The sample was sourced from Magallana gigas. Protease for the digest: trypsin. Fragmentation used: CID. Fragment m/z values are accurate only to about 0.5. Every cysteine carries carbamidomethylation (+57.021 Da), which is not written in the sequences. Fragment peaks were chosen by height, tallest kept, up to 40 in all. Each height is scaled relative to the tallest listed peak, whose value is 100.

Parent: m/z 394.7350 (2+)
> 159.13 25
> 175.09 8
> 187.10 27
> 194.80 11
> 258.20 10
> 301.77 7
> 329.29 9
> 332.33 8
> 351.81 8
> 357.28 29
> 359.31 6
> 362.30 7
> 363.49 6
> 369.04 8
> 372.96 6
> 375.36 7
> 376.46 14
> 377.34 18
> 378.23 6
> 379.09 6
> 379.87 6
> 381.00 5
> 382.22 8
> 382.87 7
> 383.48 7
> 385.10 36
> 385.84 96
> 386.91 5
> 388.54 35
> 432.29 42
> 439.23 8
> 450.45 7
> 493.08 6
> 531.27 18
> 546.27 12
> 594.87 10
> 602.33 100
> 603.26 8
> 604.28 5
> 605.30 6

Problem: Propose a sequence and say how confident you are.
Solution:
- SVAVGTVR, probability 0.99

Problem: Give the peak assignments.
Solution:
  159.13 a(2)
  175.09 y(1)
  187.10 b(2)
  258.20 b(3)
  301.77 y(6)²⁺
  357.28 b(4) or y(3)-H2O
  375.36 y(3)
  385.84 precursor-H2O²⁺
  432.29 y(4)
  531.27 y(5)
  602.33 y(6)
  603.26 y(6) isotope

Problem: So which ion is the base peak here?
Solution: Peak at m/z 602.33, assigned y(6): the last 6 residues (AVGTVR), charge 1+.

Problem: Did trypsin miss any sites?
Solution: It has none.